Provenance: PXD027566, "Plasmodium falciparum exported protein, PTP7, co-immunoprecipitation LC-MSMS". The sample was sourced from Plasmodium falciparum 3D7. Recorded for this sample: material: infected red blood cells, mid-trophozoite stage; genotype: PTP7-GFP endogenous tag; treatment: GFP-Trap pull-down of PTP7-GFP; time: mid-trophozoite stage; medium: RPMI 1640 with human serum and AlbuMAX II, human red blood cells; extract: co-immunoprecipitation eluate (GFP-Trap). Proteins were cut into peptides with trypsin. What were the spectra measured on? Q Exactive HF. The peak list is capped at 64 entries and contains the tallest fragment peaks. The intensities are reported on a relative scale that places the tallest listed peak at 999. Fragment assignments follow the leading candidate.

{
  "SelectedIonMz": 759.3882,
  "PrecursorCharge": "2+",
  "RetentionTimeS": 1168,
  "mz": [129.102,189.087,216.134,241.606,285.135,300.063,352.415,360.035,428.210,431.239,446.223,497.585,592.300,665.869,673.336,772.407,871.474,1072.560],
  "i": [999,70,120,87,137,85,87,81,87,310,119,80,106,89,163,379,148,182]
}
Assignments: y3+ +HFK = 431.239 | y5+ +NQ = 673.336 | y6+ +V = 772.407 | y7+ +V = 871.474 | y9+ +SN = 1072.560 | b2+ +TS = 189.087 | b4+ +KE = 446.223 | y1-H2O+ = 129.102 | y10-H2O++ = 592.300 | b4-H2O+ = 428.210 | int(SK) = 216.134 | int(HF) = 285.135
Peptide call: TSKESNVVNQHFK (high, 99%)
Chemical formula: C65H104N20O22 | Monoisotopic mass: 1516.7634 Da | Precursor error: -1.0 ppm | Bonds covered: 6 of 12 | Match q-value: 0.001 | Protein's organism: Plasmodium falciparum | Measured neutral mass: 1516.762 Da | Order not fixed by the main ion series: T1-S2, K3-E4, S5-N6, N9-Q10, H11-K13